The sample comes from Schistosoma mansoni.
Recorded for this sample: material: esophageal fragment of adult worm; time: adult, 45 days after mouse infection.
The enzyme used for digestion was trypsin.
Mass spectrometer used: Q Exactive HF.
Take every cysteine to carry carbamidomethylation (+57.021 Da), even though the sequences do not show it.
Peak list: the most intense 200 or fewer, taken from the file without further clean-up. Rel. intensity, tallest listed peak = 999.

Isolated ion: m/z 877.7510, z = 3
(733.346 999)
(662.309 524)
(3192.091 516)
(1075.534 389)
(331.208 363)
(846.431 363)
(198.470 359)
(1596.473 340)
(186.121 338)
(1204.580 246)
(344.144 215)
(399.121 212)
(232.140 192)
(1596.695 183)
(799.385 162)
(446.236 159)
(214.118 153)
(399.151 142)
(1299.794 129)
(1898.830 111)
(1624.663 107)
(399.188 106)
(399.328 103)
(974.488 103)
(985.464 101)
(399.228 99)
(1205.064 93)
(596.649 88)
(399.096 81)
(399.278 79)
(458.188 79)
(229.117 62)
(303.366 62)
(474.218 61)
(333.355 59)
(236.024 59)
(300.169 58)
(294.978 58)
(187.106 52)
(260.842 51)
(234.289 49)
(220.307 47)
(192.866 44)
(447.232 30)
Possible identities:
* NVEDVELWLDDVETQIASEDVGR 0.99
Modifications: none
Bond coverage: 13 of 22
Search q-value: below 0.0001
Protein: Spectrin alpha chain (A0A5K4F8H0)
Protein positions: 688-710
Species: Schistosoma mansoni
Precursor neutral mass: 2630.231 Da
Residues whose order the peaks leave open: N1-V2, E3-D4, V5-L7, L9-V12, S18-E19, G22-R23
Marked peaks:
y7: 733.346
y6: 662.309
y10: 1075.534
y3: 331.208
y8: 846.431
a2: 186.121
y11: 1204.580
internal-VED: 344.144
y2: 232.140
b7: 799.385
y4: 446.236
b2: 214.118
y9: 974.488
b8: 985.464
b4: 458.188
internal-VE: 229.117
internal-LW: 300.169